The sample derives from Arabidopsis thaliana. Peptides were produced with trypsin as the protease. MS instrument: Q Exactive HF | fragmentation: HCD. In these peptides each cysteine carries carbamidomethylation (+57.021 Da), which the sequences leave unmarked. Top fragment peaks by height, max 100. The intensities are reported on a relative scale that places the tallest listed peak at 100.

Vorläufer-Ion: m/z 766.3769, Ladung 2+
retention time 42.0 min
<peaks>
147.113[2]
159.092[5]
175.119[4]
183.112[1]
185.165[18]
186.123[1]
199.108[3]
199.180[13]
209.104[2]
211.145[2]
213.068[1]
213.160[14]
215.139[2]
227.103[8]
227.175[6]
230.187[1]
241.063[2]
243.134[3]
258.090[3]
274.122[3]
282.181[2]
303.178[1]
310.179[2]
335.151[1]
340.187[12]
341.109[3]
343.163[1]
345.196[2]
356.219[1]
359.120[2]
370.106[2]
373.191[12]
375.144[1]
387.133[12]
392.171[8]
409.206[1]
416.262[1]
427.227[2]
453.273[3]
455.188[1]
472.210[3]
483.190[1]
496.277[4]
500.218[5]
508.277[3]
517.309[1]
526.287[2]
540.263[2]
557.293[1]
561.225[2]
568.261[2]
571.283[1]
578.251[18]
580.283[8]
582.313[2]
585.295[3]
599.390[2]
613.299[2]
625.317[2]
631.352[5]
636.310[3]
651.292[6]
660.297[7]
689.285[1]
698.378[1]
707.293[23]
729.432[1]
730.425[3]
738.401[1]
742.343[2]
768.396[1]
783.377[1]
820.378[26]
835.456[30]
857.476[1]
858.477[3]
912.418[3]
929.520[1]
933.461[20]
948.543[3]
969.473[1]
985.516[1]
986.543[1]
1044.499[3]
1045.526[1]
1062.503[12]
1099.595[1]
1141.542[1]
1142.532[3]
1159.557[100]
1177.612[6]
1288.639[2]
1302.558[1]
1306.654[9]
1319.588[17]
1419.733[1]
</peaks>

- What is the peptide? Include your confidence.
  VLCPELIEWGCR, probability 0.99

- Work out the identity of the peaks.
  - y9, 1159.557
- y6, 820.378
- y5, 707.293
- y7, 933.461
- y4, 578.251
- a2, 185.165
- y10, 1319.588
- b2, 213.160
- internal-PEL, 340.187
- y8, 1062.503
- b3, 373.191
- internal-CPE, 387.133
- y9++, 580.283
- internal-PE, 227.103
- y3, 392.171
- y10++, 660.297
- y10-H2O++, 651.292
- W immonium, 159.092
- internal-LCPE, 500.218
- y1, 175.119
- internal-PE-CO, 199.108
- y9-NH3, 1142.532
- internal-EL, 243.134
- internal-CP, 258.090
- y8-H2O, 1044.499
- internal-LC, 274.122
- internal-PELI, 453.273
- a3, 345.196
- internal-PELIE, 582.313
- y4-NH3, 561.225
- internal-EL-CO, 215.139
- y9-H2O++, 571.283
- y9-H2O, 1141.542
- y2, 335.151
- y10-NH3, 1302.558
- y5-H2O, 689.285
- internal-PELIEW, 768.396
- y3-NH3, 375.144
Probably co-isolated: LLEDNLPLESVYK (2+), giving y1 147.113, b2 227.175, y2 310.179, b3 356.219, y4 496.277, y5 625.317, y6 738.401, y7 835.456, y8 948.543, y10 1177.612, y11 1306.654, y12 1419.733